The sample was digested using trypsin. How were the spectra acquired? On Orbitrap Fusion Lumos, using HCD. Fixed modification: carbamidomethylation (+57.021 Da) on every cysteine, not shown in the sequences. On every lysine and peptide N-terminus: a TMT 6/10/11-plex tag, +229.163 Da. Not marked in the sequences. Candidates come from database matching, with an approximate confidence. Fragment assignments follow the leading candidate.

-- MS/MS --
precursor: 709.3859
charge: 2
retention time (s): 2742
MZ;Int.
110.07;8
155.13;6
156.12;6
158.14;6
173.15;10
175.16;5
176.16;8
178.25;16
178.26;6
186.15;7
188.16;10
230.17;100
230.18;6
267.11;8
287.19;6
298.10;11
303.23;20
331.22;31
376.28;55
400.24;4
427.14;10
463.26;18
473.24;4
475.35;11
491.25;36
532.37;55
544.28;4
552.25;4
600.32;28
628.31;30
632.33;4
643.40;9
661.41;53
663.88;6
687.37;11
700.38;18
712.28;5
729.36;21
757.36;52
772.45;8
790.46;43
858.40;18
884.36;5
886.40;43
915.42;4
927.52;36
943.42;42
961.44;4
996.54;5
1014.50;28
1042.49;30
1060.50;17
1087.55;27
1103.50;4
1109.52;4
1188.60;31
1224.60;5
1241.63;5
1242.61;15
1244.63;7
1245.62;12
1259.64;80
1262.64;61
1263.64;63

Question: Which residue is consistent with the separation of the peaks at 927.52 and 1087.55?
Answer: gap=160.03; residue=cysteine (C) with carbamidomethylation; residue mass=160.03

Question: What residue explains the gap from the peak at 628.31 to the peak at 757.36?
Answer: Difference 129.05, in line with glutamate (E) (residue mass 129.04).

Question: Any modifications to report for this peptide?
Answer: No, nothing to report.

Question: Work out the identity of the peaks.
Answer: tag ion 230.17, y1 376.28, y3 532.37, y4 661.41, b4 757.36, b5 886.40, y5 790.46, b6 943.42, y6 927.52, b2 491.25, b1 331.22, b7 1042.49, b3 628.31, a3 600.32, a7 1014.50, y7 1087.55, a4 729.36, a1 303.23, a5 858.40, precursor-H2O++ 700.38, a2 463.26, y2 475.35, internal-CH 298.10, internal-CHE 427.14, y4-H2O 643.40, Imm-H 110.07, y5-H2O 772.45, internal-HE 267.11, y7++ 544.28, a6 915.42, b2-H2O 473.24

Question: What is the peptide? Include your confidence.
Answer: TCHEEGVK
Confidence: very high

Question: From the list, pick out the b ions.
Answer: b1, b2, b3, b4, b5, b6 and b7.

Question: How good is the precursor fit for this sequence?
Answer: The theoretical value, m/z 709.3791, yields a relative error of +9.6 ppm.

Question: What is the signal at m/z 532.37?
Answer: m/z 532.37 is y3: the last 3 residues (GVK), charge 1+.

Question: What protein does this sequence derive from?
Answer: Oxidoreductase domain protein (Dhaf_4503, B8FWK6), residues 111 to 118.